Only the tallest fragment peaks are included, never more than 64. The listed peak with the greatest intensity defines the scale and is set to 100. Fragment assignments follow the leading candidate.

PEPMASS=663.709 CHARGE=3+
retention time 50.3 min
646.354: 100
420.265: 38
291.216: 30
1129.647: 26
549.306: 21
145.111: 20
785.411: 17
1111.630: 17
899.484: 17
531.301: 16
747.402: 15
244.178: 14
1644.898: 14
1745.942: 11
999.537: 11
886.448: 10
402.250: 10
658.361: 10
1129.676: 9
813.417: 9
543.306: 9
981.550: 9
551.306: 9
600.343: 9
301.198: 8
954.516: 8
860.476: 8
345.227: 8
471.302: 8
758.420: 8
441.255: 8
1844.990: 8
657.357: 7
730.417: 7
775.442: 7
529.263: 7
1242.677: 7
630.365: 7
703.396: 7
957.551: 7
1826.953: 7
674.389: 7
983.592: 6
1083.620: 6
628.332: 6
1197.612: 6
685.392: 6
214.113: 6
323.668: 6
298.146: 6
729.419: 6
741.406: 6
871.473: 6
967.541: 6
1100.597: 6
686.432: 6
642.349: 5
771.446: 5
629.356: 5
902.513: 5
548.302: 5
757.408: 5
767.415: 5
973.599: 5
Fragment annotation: 291.22 y1 +K[iTRAQ4plex], 420.27 y2 +E, 549.31 y3 +E, 646.35 y4 +P, 747.40 y5 +T, 860.48 y6 +L, 1644.90 y12, 1745.94 y13 +T, 244.18 b1 +[iTRAQ4plex]-V, 345.23 b2 +T, 1129.65 b8, 402.25 y2-H2O, 628.33 y4-H2O, 983.59 b7-H2O, 1111.63 b8-H2O, 471.30 int. TPK[iTRAQ4plex], 145.11 cleaved tag
Interpretation: [iTRAQ4plex]-VTPK[iTRAQ4plex]GETQLTPEEK[iTRAQ4plex] (0.99)
Mods: an iTRAQ 4-plex tag on the N-terminus, an iTRAQ 4-plex tag on K4 and an iTRAQ 4-plex tag on K14; Molecular formula: C79[13C]9H149N20[15N]3O28; Monoisotopic mass: 1988.1155 Da; Cleavages seen: 8 of 13; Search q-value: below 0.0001; Protein match: DNA-directed RNA polymerase subunit beta (rpoB, B5ELX2); Location: 896-909; Precursor neutral mass: 1988.105 Da; Order not fixed by the main ion series: P3-Q8

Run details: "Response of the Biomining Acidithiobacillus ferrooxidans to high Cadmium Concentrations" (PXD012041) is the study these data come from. The sample under study is from Acidithiobacillus ferrooxidans ATCC 53993. Sample details: strain: ATCC 53993; material: cells; itraq mix: control (114), adapted to 100 mM CdSO4 (115), 60 min shock in 75 mM CdSO4 (116). The sample was digested using trypsin. The instrument used was TripleTOF 5600.